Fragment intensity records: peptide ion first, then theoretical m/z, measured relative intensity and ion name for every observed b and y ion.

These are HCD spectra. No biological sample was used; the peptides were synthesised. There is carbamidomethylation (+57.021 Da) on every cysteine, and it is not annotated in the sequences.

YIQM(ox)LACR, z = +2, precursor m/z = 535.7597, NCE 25
907.449 (55) y7
896.400 (14) b7
794.365 (1000) y6
736.370 (27) b6
666.306 (365) y5
665.333 (50) b5
552.249 (79) b4
519.271 (230) y4
454.228 (139) y7(2+)
406.187 (285) y3
405.213 (150) b3
397.686 (581) y6(2+)
335.150 (154) y2
333.657 (8) y5(2+)
277.155 (309) b2
260.139 (2) y4(2+)
175.119 (57) y1

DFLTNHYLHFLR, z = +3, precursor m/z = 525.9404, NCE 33
1200.627 (9) y9
1099.580 (42) y8
1004.484 (14) b8
985.537 (115) y7
891.400 (25) b7
848.478 (455) y6
730.893 (23) y11(2+)
728.336 (19) b6
701.351 (5) b11(2+)
685.414 (458) y5
657.359 (1000) y10(2+)
600.817 (938) y9(2+)
572.330 (473) y4
571.275 (13) b9(2+)
550.293 (382) y8(2+)
493.272 (628) y7(2+)
477.234 (17) b4
435.271 (338) y3
424.742 (49) y6(2+)
376.187 (48) b3
343.211 (20) y5(2+)
288.203 (107) y2
286.669 (120) y4(2+)
263.103 (683) b2
175.119 (243) y1

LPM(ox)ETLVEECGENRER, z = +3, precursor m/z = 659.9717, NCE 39
1277.554 (57) y10
1218.538 (54) b10
1178.485 (88) y9
1049.443 (68) y8
920.400 (81) y7
902.398 (24) b15(2+)
884.385 (136) y14(2+)
810.868 (1000) y13(2+)
760.370 (77) y6
746.346 (829) y12(2+)
703.348 (23) y5
695.823 (562) y11(2+)
639.281 (685) y10(2+)
589.746 (367) y9(2+)
588.270 (61) b5
574.306 (200) y4
525.225 (519) y8(2+)
487.222 (25) b4
460.704 (470) y7(2+)
460.263 (41) y3
380.688 (103) y6(2+)
304.162 (158) y2
287.656 (176) y4(2+)
211.144 (94) b2
175.119 (685) y1

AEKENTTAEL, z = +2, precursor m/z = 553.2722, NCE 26
1034.500 (28) y9
974.443 (903) b9
905.457 (420) y8
845.400 (1000) b8
777.362 (29) y7
774.363 (675) b7
673.315 (199) b6
572.267 (179) b5
534.277 (55) y5
487.725 (393) b9(2+)
458.225 (101) b4
433.229 (77) y4
423.204 (140) b8(2+)
387.685 (96) b7(2+)
332.182 (151) y3
329.182 (61) b3
261.145 (365) y2
201.087 (745) b2
132.102 (711) y1

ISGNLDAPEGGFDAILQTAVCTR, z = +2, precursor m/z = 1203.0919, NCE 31
1920.912 (89) y18
1805.885 (138) y17
1734.848 (1000) y16
1637.795 (64) y15
1508.753 (227) y14
1451.731 (131) y13
1394.710 (94) y12
1247.641 (202) y11
1132.614 (297) y10
1061.577 (172) y9
1011.474 (27) b11
954.453 (23) b10
948.493 (577) y8
903.446 (58) y17(2+)
897.431 (38) b9
867.928 (214) y16(2+)
835.409 (410) y7
707.350 (337) y6
671.336 (180) b7
606.303 (232) y5
600.299 (150) b6
535.266 (202) y4
485.272 (72) b5
436.197 (400) y3
372.188 (385) b4
276.167 (90) y2
258.145 (22) b3
201.123 (96) b2
175.119 (98) y1

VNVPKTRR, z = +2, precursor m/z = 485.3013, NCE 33
795.484 (109) b7
756.484 (55) y6
657.415 (535) y5
560.363 (36) y4
435.767 (219) y7(2+)
378.746 (189) y6(2+)
329.211 (619) y5(2+)
313.187 (112) b3
214.119 (1000) b2
175.119 (880) y1

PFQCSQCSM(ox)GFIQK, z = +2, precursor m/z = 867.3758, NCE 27
1361.565 (1000) y11
1201.534 (610) y10
826.413 (558) y7
745.315 (644) y12(2+)
373.187 (900) b3
275.171 (876) y2
245.128 (976) b2
147.113 (608) y1

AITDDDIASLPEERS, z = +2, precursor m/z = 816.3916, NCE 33
1447.655 (169) y13
1346.607 (118) y12
1241.590 (4) b12
1231.580 (102) y11
1116.553 (128) y10
1001.526 (191) y9
902.410 (6) b9
888.442 (757) y8
817.405 (474) y7
815.378 (8) b8
744.341 (24) b7
730.373 (227) y6
724.331 (4) y13(2+)
631.257 (168) b6
617.289 (1000) y5
520.236 (32) y4
516.230 (34) b5
401.203 (33) b4
391.194 (275) y3
286.176 (95) b3
262.151 (121) y2
185.128 (329) b2